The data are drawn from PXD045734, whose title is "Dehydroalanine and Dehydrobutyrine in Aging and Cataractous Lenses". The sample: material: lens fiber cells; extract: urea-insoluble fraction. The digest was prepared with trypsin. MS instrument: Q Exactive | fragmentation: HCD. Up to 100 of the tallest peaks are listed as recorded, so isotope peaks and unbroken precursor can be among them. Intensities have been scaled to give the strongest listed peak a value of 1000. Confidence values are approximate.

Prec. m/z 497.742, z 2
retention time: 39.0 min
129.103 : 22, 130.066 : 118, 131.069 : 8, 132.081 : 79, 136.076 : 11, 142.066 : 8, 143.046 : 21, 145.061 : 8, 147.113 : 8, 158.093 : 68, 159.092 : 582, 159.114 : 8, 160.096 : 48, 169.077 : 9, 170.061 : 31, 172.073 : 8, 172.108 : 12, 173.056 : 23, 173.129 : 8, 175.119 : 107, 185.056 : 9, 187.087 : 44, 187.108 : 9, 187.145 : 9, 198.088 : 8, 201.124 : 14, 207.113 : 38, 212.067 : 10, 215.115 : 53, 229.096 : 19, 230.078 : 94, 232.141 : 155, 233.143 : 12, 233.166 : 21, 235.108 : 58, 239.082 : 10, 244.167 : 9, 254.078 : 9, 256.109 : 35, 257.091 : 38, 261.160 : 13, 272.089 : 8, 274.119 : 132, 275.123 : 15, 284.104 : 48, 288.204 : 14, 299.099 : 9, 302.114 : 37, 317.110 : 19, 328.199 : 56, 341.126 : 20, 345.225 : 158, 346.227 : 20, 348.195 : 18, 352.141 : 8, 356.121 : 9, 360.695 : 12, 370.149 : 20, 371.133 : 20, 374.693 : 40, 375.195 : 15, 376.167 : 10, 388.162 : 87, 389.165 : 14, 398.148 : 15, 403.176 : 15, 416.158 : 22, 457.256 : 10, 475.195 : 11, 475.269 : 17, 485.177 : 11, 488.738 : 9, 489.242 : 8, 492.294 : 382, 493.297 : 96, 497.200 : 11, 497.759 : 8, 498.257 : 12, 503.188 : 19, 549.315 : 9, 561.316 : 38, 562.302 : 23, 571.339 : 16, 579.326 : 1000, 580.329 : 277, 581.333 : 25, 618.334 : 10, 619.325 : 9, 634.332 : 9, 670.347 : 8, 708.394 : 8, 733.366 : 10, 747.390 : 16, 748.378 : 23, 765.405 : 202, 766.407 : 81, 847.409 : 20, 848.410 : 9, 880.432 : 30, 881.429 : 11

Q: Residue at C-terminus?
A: Arginine, symbol R.

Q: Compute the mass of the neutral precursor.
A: 993.469 Da, where the mass equals 2 times (m/z − 1.00728).

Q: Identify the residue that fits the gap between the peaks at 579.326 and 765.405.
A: The two peaks differ by 186.079; this matches tryptophan (W), residue mass 186.079.

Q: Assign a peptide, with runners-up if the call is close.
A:
1. (cam)-GDWSFLGR (90%)

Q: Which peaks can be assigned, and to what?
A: 158.093 y1-NH3, 159.092 immonium W, 160.096 immonium W isotope, 175.119 y1, 207.113 internal-SF-CO, 212.067 b2-H2O, 215.115 y2-NH3, 230.078 b2, 232.141 y2, 233.143 y2 isotope, 233.166 internal-FL-CO, 235.108 internal-SF, 256.109 internal-WS-H2O, 261.160 internal-FL, 274.119 internal-WS, 275.123 internal-WS isotope, 302.114 internal-DW, 328.199 y3-NH3, 345.225 y3, 346.227 y3 isotope, 348.195 internal-SFL, 374.693 y6-NH3 2+, 375.195 y6-NH3 2+ isotope, 388.162 a3, 389.165 a3 isotope, 398.148 b3-H2O, 416.158 b3, 475.195 a4, 475.269 y4-NH3, 485.177 b4-H2O, 488.738 p-H2O 2+, 489.242 p-H2O 2+ isotope, 492.294 y4, 493.297 y4 isotope, 503.188 b4, 561.316 y5-H2O, 562.302 y5-NH3, 579.326 y5, 580.329 y5 isotope, 581.333 y5 2nd isotope, 747.390 y6-H2O, 748.378 y6-NH3, 765.405 y6, 766.407 y6 isotope, 880.432 y7, 881.429 y7 isotope

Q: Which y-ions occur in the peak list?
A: y1, y2, y3, y4, y5, y6 and y7.

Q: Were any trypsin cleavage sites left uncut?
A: Zero.

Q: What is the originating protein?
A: Gap junction alpha-3 protein (GJA3, Q9Y6H8), residues 2 to 9.